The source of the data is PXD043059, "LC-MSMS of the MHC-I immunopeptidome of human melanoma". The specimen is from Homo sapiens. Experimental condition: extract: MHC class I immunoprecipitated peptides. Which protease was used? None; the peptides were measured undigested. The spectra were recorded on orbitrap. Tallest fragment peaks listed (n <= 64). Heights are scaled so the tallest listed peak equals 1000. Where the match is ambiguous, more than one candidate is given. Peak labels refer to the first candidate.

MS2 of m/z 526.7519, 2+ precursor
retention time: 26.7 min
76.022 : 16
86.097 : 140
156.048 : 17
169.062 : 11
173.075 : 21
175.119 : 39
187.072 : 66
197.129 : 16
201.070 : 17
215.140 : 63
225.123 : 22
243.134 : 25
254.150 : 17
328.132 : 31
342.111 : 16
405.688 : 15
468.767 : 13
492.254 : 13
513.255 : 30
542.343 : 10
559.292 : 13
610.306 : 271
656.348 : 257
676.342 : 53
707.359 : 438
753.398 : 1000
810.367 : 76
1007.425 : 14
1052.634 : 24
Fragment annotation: {"y1 +R": 175.119, "y5": 513.255, "y6 +P": 610.306, "y7 +P": 707.359, "y8 +C": 810.367, "y8²⁺": 405.688, "b2 +EL": 243.134, "b2-H2O": 225.123, "b3-H2O": 328.132, "a2": 215.140, "int CP-CO": 173.075, "int CP": 201.070, "immonium L/I": 86.097}
Hits:
1. ELCPPGGSHR (99%)
Modified residues: none | Molecular formula: C43H69N15O14S | Calculated monoisotopic mass: 1051.4869 Da | Precursor error: +2.2 ppm | Backbone bonds with an ion: 5 of 9 | Protein: Melanophilin (MLPH, Q9BV36) | Position in protein: 275-284 | Measured neutral mass: 1051.489 Da | Residues the ladder does not order: E1-L2, G6-H9